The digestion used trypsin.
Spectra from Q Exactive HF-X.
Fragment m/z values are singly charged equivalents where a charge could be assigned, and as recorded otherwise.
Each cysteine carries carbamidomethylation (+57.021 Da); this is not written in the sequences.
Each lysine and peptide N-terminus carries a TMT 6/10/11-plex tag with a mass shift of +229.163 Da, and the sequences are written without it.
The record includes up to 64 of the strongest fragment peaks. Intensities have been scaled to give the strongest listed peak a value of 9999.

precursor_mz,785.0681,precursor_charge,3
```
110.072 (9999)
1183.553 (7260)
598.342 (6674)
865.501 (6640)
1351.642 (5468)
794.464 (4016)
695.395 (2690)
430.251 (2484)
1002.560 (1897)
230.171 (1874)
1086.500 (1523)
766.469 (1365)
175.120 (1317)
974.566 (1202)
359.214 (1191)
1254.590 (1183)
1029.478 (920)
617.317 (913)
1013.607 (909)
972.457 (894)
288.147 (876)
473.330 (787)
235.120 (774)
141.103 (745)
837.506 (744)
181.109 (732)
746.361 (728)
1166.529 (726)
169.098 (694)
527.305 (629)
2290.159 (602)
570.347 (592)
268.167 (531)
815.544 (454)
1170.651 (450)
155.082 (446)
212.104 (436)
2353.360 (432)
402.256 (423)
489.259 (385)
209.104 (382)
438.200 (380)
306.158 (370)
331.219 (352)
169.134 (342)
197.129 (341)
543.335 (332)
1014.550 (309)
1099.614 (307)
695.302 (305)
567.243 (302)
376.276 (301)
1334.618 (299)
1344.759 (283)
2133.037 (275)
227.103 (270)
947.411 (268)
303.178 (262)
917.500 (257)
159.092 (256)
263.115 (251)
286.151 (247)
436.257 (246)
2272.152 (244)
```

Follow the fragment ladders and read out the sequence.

The precursor appears at m/z 785.0681 with charge 3+; its neutral mass is 2352.182 Da.

y ions: C-terminus first, starting mass water plus a proton (19.018):
y1 175.120: +156.102 = R
y2 303.178: +128.058 = Q
y3 489.259: +186.081 = W
y4 617.317: +128.058 = Q
y5 746.361: +129.044 = E
y7 972.457: +226.096 = a gap consistent with E + P
y8 1029.478: +57.021 = G
y9 1086.500: +57.022 = G
y10 1183.553: +97.053 = P
y11 1254.590: +71.037 = A
y12 1351.642: +97.052 = P
Gap between the last y ion and the whole peptide (MH+): 1001.55 = unidentified residues

b series, N-terminal end first, starting from the mass of a proton (1.007):
b1 359.214: +358.207 = E with the terminal +229.16
b2 430.251: +71.037 = A
b3 527.305: +97.054 = P
b4 598.342: +71.037 = A
b5 695.395: +97.053 = P
b6 794.464: +99.069 = V
b7 865.501: +71.037 = A
b8 1002.560: +137.059 = H
b9 1099.614: +97.054 = P
b10 1170.651: +71.037 = A

From these steps alone: EAPAPVAHPAPGG(226.096 Da)EQWQR.

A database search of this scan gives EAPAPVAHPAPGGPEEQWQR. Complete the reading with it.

226.096: PE, 226.095 by calculation
Peptide mass: 2352.181 Da (calculated).

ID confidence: 99%
Matched peaks:
  110.072 immonium H
  141.103 AP-28 internal
  155.082 PG internal
  159.092 immonium W
  169.098 AP internal
  169.134 PV-28 internal
  175.120 y1
  181.109 AH-28 internal
  197.129 PV internal
  209.104 AH internal
  212.104 PGG internal
  227.103 PE internal
  230.171 cleaved tag
  235.120 HP internal
  268.167 APV internal
  286.151 y2-17
  303.178 y2
  306.158 AHP internal
  331.219 a1
  359.214 b1
  402.256 a2
  430.251 b2
  436.257 PAPVA internal
  438.200 PGGPE internal
  489.259 y3
  527.305 b3
  567.243 PGGPEE internal
  570.347 a4
  598.342 b4
  617.317 y4
  695.395 b5
  746.361 y5
  766.469 a6
  794.464 b6
  837.506 a7
  865.501 b7
  972.457 y7
  974.566 a8
  1002.560 b8
  1029.478 y8
  1086.500 y9
  1099.614 b9
  1166.529 y10-17
  1170.651 b10
  1183.553 y10
  1254.590 y11
  1334.618 y12-17
  1351.642 y12